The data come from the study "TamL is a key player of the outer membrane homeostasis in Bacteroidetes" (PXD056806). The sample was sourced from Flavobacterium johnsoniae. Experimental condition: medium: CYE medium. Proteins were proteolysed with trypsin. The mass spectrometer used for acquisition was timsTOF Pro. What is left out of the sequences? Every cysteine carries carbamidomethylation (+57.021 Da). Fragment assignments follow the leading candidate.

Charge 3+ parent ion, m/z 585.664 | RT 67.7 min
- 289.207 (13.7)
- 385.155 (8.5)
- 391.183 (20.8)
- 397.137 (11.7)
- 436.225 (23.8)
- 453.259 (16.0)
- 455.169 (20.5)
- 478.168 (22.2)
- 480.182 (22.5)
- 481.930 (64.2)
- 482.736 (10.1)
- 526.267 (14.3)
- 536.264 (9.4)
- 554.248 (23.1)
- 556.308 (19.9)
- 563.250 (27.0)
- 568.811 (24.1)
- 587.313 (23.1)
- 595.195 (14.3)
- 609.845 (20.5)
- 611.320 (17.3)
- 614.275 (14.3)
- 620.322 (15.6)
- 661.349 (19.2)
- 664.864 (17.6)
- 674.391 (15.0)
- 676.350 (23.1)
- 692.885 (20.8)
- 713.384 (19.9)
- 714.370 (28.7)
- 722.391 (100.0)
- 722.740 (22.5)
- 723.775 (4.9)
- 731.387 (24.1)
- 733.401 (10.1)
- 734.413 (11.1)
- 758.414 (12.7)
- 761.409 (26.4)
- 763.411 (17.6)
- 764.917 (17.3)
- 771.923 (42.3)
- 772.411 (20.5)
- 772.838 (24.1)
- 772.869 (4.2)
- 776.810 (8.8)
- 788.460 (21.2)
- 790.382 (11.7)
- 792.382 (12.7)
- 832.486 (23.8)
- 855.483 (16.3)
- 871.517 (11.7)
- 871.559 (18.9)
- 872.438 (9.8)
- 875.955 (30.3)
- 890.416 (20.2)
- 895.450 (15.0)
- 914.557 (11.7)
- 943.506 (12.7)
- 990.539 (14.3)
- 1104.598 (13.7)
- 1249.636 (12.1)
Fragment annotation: 391.18 y3 +EDK, 620.32 y5 +TK, 733.40 y6 +L, 832.49 y7 +V, 990.54 y9 +AS, 1104.60 y10 +N, 722.39 y13²⁺ +PEI, 481.93 y13³⁺, 771.92 y14²⁺ +V, 664.86 y12-H2O²⁺, 713.38 y13-H2O²⁺, 763.41 y14-NH3²⁺, 674.39 b13-NH3²⁺
Proposed sequence: LVVPEINASVLTKEDK
Conf.: 99%
Calculated mass: 1753.9826 Da
Explained intensity: 31%
Species: Flavobacterium johnsoniae
Residues whose order the peaks leave open: L1-V2, P4-I6, A8-S9, T12-K13, E14-K16